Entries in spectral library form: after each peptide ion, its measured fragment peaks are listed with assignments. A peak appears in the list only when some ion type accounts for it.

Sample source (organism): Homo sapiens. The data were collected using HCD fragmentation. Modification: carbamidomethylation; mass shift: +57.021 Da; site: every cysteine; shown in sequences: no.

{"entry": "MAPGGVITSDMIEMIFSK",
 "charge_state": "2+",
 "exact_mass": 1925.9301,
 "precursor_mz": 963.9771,
 "mz_values": [104.054,120.081,129.103,130.086,147.113,175.090,203.085,212.103,234.144,311.172,381.215,424.256,494.296,513.247,525.301,625.338,626.331,727.368,754.380,854.425,862.936,863.436,867.460,998.506,1113.526,1200.566,1301.611,1414.696],
 "intensity_values": [134,180,136,48,113,45,51,444,199,1000,292,268,107,129,42,167,128,116,125,40,558,681,104,106,55,312,624,406],
 "annotation": ["imm M","imm F","y1-H2O","y1-NH3","y1","a2","b2","PGG internal","y2","PGGV internal","y3","PGGVI internal","y4","b6","PGGVIT internal","y5","b7","b8","y6","y16-NH3^2","y16^2","y16^2 iso1","y7","y8","y9","y10","y11","y12"]}
Probability: 99%